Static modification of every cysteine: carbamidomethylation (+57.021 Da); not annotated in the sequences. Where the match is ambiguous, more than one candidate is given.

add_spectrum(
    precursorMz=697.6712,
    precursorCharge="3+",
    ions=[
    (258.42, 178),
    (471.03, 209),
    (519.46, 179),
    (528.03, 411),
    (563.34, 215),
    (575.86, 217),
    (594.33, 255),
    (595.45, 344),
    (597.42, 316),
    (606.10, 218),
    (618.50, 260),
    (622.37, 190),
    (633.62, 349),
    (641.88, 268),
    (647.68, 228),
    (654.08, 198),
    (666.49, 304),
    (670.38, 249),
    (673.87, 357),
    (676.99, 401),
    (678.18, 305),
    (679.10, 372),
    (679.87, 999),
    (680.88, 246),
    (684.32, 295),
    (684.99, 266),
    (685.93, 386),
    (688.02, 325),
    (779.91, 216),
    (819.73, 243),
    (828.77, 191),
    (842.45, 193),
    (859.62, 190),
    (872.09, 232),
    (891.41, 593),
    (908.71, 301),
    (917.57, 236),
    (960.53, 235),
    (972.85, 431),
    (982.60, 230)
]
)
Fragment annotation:
891.41,b18(2+)
972.85,b19(2+)
528.03,b10(2+)
594.33,y5
917.57,y18(2+)
575.86,y11(2+)
842.45,b8
519.46,y10(2+)
First choice: EQPNDGSNVLSGDALGNLYK 0.90
PTMs: none
Formula: C88H139N25O34
Monoisotopic mass: 2089.9916 Da
Bond coverage: 7 of 19
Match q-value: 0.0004
Protein's organism: Ceratopteris richardii

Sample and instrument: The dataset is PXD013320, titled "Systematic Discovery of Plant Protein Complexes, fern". The sample under study is from Ceratopteris richardii. Recorded for this sample: run type: fraction series; material: frond extract; extract: native extract, size exclusion chromatography. Cleaved with trypsin. The instrument was Orbitrap Fusion. Fragment masses are of low resolution, good to about 0.5 m/z.